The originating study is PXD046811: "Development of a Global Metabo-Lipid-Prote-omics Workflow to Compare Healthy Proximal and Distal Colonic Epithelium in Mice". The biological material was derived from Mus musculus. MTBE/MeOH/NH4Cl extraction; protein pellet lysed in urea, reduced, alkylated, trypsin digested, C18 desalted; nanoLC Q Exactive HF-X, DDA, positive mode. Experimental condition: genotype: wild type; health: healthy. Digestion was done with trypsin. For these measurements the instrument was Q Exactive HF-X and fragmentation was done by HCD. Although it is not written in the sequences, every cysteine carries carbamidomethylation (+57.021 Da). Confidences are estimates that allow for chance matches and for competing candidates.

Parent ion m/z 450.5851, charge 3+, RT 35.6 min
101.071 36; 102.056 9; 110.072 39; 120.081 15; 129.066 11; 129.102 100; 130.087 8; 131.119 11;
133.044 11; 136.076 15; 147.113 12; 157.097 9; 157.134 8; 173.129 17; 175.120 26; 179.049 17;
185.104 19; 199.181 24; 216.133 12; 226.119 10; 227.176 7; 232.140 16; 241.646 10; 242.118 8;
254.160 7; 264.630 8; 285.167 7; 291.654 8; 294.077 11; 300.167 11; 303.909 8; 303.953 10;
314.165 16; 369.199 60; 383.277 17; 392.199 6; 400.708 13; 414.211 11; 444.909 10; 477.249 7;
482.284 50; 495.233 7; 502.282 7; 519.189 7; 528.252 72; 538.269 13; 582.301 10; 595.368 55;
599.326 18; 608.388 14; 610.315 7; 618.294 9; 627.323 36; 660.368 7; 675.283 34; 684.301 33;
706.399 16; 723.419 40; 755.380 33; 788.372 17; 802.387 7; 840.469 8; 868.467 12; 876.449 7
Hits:
  RQENVQLLHGR - 99%
Molecular formula: C56H96N22O17; Matched intensity: 51%; Bonds covered: 9 of 10; From protein: Keratinocyte-associated protein 3 (Krtcap3, Q8K177); Protein's organism: Mus musculus
Fragment matches: [(175.120, "y1"), (232.140, "y2"), (369.199, "y3"), (185.104, "y3 2+"), (482.284, "y4"), (241.646, "y4 2+"), (595.368, "y5"), (285.167, "b2"), (414.211, "b3"), (528.252, "b4"), (264.630, "b4 2+"), (627.323, "b5"), (314.165, "b5 2+"), (755.380, "b6"), (868.467, "b7"), (706.399, "y6-NH3"), (599.326, "a5"), (840.469, "a7"), (444.909, "prec-NH3 3+"), (199.181, "internal-LL-CO"), (227.176, "internal-LL"), (101.071, "imm(Q)"), (102.056, "imm(E)"), (110.072, "imm(H)")]